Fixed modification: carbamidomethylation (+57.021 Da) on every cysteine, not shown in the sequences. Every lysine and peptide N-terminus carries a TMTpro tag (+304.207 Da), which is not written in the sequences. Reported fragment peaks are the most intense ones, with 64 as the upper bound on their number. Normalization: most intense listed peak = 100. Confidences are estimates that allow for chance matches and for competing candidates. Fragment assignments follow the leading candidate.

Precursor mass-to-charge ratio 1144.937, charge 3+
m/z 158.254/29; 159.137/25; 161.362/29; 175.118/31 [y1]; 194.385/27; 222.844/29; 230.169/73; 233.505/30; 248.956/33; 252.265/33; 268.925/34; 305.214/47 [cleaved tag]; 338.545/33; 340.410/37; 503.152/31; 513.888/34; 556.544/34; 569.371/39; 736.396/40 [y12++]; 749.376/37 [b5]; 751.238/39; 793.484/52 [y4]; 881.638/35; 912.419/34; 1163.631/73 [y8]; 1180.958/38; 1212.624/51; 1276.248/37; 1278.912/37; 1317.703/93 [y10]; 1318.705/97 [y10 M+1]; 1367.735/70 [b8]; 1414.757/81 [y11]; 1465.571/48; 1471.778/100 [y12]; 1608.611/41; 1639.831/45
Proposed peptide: GESGNKGEPGSAGPQGPPGPSGEEGKR - 0.90
PTMs: only the fixed ones
Monoisotopic mass: 3431.7851 Da
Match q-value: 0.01
Protein's organism: Homo sapiens
Precursor neutral mass: 3431.789 Da
Order not shown by the fragments: G1-N5, K6-E8, P9-Q15, P18-G19, P20-E23, E24-K26

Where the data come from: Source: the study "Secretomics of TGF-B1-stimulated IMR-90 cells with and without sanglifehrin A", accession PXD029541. Origin (species): Homo sapiens. The sample: strain: IMR-90; material: lung fibroblast culture supernatant (secretome); method: TMT multiplexed, Orbitrap Fusion Lumos; extract: tryptic peptides. The proteins were cleaved with trypsin.